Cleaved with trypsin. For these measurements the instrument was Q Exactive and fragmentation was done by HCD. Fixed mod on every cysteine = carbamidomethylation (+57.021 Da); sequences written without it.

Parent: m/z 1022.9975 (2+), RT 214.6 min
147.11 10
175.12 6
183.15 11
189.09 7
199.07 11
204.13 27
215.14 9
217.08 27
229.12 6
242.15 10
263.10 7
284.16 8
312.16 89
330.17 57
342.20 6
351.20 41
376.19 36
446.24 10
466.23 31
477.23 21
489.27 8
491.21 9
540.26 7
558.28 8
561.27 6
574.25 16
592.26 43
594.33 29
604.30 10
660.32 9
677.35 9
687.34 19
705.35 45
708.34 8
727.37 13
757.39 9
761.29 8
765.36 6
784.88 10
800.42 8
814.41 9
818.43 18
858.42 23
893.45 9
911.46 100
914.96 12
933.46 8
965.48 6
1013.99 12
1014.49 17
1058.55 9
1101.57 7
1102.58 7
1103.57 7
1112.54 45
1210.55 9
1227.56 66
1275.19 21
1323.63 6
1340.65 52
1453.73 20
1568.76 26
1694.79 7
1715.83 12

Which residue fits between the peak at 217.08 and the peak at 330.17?
Difference 113.09, in line with leucine or isoleucine (L/I) (residue mass 113.08).

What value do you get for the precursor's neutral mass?
A neutral mass of 2043.980 Da follows from (m/z − 1.00728) × 2.

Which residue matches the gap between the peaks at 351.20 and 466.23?
It works out to 115.03, which fits aspartate (D) (residue mass 115.03).

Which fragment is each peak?
- 147.11: y(1)+ +K
- 204.13: y(2)+ +G
- 351.20: y(3)+ +F
- 466.23: y(4)+ +D
- 594.33: y(5)+ +K
- 757.39: y(6)+ +Y
- 814.41: y(7)+ +G
- 911.46: y(8)+ +P
- 1112.54: y(10)+ +SN
- 1227.56: y(11)+ +D
- 1340.65: y(12)+ +L
- 1453.73: y(13)+ +L
- 727.37: y(13)++
- 1568.76: y(14)+ +D
- 784.88: y(14)++
- 1715.83: y(15)+ +F
- 858.42: y(15)++
- 914.96: y(16)++ +L
- 965.48: y(17)++ +T
- 217.08: b(2)+ +DT
- 330.17: b(3)+ +L
- 477.23: b(4)+ +F
- 592.26: b(5)+ +D
- 705.35: b(6)+ +L
- 818.43: b(7)+ +L
- 933.46: b(8)+ +D
- 1694.79: b(15)+
- 893.45: y(8)-H2O+
- 1210.55: y(11)-NH3+
- 1323.63: y(12)-NH3+
- 199.07: b(2)-H2O+
- 312.16: b(3)-H2O+
- 574.25: b(5)-H2O+
- 687.34: b(6)-H2O+
- 800.42: b(7)-H2O+
- 189.09: a(2)+
- 677.35: a(6)+
- 1013.99: p-H2O++
- 1014.49: p-NH3++
- 215.14: TL internal
- 229.12: DL internal
- 263.10: FD internal
- 342.20: DLL internal
- 376.19: LFD internal
- 446.24: PGYK internal
- 489.27: LFDL internal
- 561.27: PGYKD internal
- 708.34: PGYKDF internal

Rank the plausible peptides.
DTLFDLLDSNPGYKDFGK - confident, 99%

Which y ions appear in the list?
y1, y2, y3, y4, y5, y6, y7, y8, y10, y11, y12, y13, y14, y15, y16 and y17.